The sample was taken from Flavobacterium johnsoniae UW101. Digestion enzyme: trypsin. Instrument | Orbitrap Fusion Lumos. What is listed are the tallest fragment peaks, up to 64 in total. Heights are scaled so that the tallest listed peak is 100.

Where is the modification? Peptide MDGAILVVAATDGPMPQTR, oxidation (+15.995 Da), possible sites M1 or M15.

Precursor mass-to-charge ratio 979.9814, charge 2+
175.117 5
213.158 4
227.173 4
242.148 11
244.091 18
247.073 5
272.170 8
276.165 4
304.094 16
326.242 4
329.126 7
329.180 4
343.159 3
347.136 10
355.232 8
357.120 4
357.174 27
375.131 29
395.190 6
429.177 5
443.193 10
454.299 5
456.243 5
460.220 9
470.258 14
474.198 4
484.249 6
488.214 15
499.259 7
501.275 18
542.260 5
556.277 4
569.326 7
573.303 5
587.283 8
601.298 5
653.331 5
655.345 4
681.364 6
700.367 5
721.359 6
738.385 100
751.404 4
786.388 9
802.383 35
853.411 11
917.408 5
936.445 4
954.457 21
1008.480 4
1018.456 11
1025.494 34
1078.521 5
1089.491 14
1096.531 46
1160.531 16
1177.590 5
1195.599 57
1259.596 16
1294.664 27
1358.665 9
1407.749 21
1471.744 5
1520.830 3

The modified residue is M15: MDGAILVVAATDGPM[+15.9949]PQTR. The observation of b3 at 304.094, b4 at 375.131 and y7 at 802.383 is consistent with M15 and inconsistent with M1.

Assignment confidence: fairly high
Fragment assignments: y1 175.117 | internal GAI 242.148 | internal DGA 244.091 | b2 247.073 | y2 276.165 | b3 304.094 | internal ILV 326.242 | a4 347.136 | internal GAIL 355.232 | b4-H2O 357.120 | internal DGAI 357.174 | b4 375.131 | a5 460.220 | internal M[+15.9949]PQT 474.198 | y4-NH3 484.249 | b5 488.214 | y4 501.275 | a6 573.303 | b6 601.298 | y6-CH4SO 681.364 | b7 700.367 | y7-CH4SO 738.385 | y7 802.383 | y8-CH4SO 853.411 | y8 917.408 | y9-CH4SO 954.457 | y9 1018.456 | y10-CH4SO 1025.494 | y10 1089.491 | y11-CH4SO 1096.531 | y11 1160.531 | y12-CH4SO 1195.599 | y12 1259.596 | y13-CH4SO 1294.664 | y13 1358.665 | y14-CH4SO 1407.749 | y14 1471.744 | y15-CH4SO 1520.830